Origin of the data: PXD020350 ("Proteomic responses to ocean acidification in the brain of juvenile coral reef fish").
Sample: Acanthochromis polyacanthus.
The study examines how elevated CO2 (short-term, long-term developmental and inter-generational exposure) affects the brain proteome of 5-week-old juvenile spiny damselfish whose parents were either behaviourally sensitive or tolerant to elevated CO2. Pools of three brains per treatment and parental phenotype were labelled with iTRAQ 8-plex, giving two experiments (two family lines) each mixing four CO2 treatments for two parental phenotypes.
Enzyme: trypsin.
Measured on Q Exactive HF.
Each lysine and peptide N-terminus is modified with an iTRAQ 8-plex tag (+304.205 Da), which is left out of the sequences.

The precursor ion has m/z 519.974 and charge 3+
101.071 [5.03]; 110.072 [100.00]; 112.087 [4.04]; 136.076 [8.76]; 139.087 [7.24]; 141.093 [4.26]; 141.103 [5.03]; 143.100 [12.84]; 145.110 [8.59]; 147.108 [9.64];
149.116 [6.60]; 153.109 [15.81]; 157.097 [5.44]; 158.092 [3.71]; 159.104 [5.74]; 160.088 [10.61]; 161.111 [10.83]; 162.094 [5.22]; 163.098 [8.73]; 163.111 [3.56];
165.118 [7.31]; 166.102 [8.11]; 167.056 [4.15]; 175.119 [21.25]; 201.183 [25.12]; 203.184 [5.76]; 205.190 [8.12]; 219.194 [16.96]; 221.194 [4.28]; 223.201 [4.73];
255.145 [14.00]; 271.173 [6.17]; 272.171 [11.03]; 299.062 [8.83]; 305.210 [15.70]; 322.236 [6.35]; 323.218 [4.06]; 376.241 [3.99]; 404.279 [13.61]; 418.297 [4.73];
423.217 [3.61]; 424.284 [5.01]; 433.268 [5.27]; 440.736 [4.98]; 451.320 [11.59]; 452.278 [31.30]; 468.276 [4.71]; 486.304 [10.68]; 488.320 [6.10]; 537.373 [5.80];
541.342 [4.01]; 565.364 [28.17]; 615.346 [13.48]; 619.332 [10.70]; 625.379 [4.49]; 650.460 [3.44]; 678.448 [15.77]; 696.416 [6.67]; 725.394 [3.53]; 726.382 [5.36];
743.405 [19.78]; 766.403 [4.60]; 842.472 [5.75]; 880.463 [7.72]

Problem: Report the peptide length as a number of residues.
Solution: The peptide has 10 residues.

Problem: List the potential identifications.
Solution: FLLHQETLPR (0.99)

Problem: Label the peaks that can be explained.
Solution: 101.071 -> Imm-Q, 110.072 -> Imm-H, 112.087 -> Imm-R-NH3, 158.092 -> y1-NH3, 175.119 -> y1, 255.145 -> y2-NH3, 272.171 -> y2, 305.210 -> intact tag, 424.284 -> a1, 440.736 -> y7^2, 452.278 -> b1, 486.304 -> y4, 537.373 -> a2, 565.364 -> b2, 615.346 -> y5, 650.460 -> a3, 678.448 -> b3, 725.394 -> y6-H2O, 726.382 -> y6-NH3, 743.405 -> y6, 880.463 -> y7
Another precursor seems to contribute: QADFVAHSILR [z=3] - 488.320 -> y4, 619.332 -> b3, 625.379 -> y5, 696.416 -> y6, 766.403 -> b4